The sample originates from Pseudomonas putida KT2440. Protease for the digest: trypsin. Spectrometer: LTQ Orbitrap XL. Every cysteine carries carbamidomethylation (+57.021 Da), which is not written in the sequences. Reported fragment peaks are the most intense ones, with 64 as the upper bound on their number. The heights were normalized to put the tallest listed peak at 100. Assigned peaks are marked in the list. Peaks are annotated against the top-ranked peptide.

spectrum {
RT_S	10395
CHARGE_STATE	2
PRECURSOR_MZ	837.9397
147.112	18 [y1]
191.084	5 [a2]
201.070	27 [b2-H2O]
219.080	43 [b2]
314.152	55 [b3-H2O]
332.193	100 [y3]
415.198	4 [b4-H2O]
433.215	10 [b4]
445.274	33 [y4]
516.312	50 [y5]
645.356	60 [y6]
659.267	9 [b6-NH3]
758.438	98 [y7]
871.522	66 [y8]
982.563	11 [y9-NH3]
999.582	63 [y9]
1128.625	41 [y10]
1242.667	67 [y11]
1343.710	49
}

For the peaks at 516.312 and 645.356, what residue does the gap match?
Observed difference: 129.044. Matching residue: glutamate (E). Residue mass: 129.043.

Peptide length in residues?
15 residues long.

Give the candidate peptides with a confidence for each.
MSLTNEQIIEAIGQK (99%)

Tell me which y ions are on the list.
y1, y3, y4, y5, y6, y7, y8, y9, y10 and y11.